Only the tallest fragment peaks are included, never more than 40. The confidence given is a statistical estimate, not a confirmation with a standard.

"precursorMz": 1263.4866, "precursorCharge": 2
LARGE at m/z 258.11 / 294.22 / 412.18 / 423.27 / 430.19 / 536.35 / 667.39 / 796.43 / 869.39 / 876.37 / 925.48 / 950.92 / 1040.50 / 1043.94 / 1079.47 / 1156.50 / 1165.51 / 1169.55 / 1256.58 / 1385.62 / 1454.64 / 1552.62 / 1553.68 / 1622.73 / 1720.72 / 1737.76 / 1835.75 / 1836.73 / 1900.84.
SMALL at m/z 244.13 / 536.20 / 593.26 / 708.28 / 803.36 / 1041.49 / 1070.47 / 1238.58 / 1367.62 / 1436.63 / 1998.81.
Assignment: TAAGEYDS[+79.9663]VS[+79.9663]ESEDEEMLEIR[+6.0201]
Probability: 95%
Also possible: TAAGEYDS[+79.9663]VSES[+79.9663]EDEEMLEIR[+6.0201], 5%
The fragments leave the site open.
Modified residues: phosphorylation on S8, phosphorylation on S10 and a heavy SILAC label on R21
Theoretical neutral mass: 2524.9537 Da
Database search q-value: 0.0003
Source protein: GTP-binding protein 4 (GTPBP4, Q9BZE4)
Position in protein: 461-481
Order not shown by the fragments: T1-A3, G4-E5, S8-V9, I20-R21
Peak identities for the leading candidate:
y12-H3PO4 1454.64
y10 1256.58
y3 423.27
y2 294.22
y5 667.39
y12 1552.62
y8 1040.50
y7 925.48
y4 536.35
y6 796.43
y9 1169.55
y11 1385.62
y14-H3PO4 1720.72
y15-H3PO4 1835.75
b5 430.19
b5-H2O 412.18
AGE internal 258.11
b9-H3PO4 876.37
y16-H3PO4 1998.81
b7 708.28
b3 244.13
b6 593.26
y10-H2O 1238.58

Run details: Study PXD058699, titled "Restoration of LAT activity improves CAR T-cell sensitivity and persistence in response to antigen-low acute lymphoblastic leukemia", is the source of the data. The origin of the sample is Homo sapiens. The study asks why CD22BBz CAR T-cells respond poorly to antigen-low leukemia, using SILAC phosphoproteomics. CD22BBz CAR Jurkat cells were co-incubated for 15 minutes with NALM6 cells expressing wild-type or low CD22. Heavy and light CAR-Jurkat cells were mixed per replicate, with label-flip in two of four replicates. Experimental condition: strain: Jurkat (CD22BBz CAR clone) co-incubated with NALM6; material: cells; time: 15 min co-incubation; extract: phosphopeptides (TiO2 and Fe-NTA enrichment); fraction: high pH fraction 5. Proteolytic enzyme: trypsin. Instrument: Q Exactive HF-X (fragmentation by HCD).